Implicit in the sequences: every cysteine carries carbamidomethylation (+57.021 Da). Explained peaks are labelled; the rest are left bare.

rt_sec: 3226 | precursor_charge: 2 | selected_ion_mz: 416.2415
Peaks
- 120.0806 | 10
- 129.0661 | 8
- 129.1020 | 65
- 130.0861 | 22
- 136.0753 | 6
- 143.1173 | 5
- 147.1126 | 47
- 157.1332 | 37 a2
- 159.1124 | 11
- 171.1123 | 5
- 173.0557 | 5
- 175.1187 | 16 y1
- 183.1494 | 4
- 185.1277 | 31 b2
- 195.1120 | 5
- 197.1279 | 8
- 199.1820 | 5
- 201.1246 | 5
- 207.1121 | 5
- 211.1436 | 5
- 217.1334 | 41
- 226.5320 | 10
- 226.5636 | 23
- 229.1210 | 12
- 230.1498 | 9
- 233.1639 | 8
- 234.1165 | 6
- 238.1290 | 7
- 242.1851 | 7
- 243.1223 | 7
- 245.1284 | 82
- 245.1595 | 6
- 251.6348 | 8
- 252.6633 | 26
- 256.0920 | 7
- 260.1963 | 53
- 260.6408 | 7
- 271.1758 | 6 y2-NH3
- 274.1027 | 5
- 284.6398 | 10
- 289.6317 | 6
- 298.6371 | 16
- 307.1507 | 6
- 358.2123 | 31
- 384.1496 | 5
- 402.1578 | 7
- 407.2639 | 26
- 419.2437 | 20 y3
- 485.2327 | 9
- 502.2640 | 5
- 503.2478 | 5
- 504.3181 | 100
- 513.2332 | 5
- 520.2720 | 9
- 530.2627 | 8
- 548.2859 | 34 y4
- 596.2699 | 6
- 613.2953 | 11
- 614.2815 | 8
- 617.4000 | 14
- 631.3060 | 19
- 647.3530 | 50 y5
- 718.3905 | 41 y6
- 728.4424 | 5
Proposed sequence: LAVEMLR, 95%
PTMs: none
Chemical formula: C36H66N10O10S
Monoisotopic mass: 830.4684 Da
Organism: Fervidobacterium changbaicum
Residues the ladder does not order: M5-L6
Likely interfering peptide: TKDGTQLPFLK [z=3] - y1 = 147.1126 | b2 = 230.1498 | y2 = 260.1963 | y3 = 407.2639 | b5 = 503.2478 | y4 = 504.3181 | y5 = 617.4000 | b6 = 631.3060

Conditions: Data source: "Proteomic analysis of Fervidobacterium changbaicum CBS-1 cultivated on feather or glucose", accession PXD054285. The sample was sourced from Fervidobacterium changbaicum. The digesting enzyme was trypsin. The experiment used Orbitrap Exploris 480 as its mass spectrometer.